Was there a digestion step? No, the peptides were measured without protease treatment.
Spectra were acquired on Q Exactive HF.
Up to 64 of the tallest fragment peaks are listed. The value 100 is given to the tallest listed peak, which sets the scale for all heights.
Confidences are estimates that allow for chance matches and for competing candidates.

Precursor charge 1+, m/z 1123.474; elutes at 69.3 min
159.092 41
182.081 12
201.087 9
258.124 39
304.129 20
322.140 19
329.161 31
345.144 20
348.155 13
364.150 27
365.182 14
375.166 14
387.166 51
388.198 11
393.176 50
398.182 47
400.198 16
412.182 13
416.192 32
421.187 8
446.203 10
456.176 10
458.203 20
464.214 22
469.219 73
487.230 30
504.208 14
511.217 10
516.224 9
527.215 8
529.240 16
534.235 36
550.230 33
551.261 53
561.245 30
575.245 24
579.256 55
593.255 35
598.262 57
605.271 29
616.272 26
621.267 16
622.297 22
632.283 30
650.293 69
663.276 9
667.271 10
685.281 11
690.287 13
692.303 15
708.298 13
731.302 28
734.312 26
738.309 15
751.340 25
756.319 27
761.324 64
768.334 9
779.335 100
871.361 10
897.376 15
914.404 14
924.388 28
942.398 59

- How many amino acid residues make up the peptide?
  Number of residues: 9.

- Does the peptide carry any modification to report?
  No modifications to list.

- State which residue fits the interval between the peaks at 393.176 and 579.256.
  The separation is 186.080, consistent with tryptophan (W) at residue mass 186.079.

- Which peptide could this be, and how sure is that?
  YSAAWAEYY (99%)

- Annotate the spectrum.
  - imm(W), 159.092
- y1, 182.081
- b3, 322.140
- int. AAW, 329.161
- y2, 345.144
- int. AEY, 364.150
- a4, 365.182
- b4-H2O, 375.166
- int. WAE, 387.166
- b4, 393.176
- int. AAWA, 400.198
- int. SAAW, 416.192
- y3-H2O, 456.176
- int. AWAE, 458.203
- y4-H2O, 527.215
- int. WAEY, 550.230
- a5, 551.261
- b5-H2O, 561.245
- b5, 579.256
- a6, 622.297
- b6-H2O, 632.283
- b6, 650.293
- y5, 731.302
- a7, 751.340
- b7-H2O, 761.324
- b7, 779.335
- a8, 914.404
- b8-H2O, 924.388
- b8, 942.398

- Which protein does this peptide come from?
  Far upstream element-binding protein 1 (FUBP1, Q96AE4, Homo sapiens), residues 611 to 619; it is shared, with other genes numbering 1.